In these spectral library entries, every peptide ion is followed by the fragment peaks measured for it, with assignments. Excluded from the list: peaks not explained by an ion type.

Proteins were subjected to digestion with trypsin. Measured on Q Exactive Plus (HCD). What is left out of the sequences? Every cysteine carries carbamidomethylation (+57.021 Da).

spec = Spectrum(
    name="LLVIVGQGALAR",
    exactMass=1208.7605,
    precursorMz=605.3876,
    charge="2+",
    mz=np.array([84.045, 86.097, 101.071, 129.065, 175.119, 185.165, 186.087, 199.181, 213.159, 227.176, 326.244, 487.300, 615.358, 655.352, 672.381, 771.448, 884.530, 983.594]),
    I=np.array([5, 100, 5, 3, 16, 30, 3, 46, 19, 65, 30, 4, 2, 3, 34, 36, 20, 12]),
    ann=["imm Q-NH3", "imm L/I", "imm Q", "internal-GA", "y1+", "internal-LV-CO", "internal-GQ", "a2+", "internal-LV", "b2+", "b3+", "y5+", "y6+", "y7-NH3+", "y7+", "y8+", "y9+", "y10+"]
)
Chance of being right: 0.99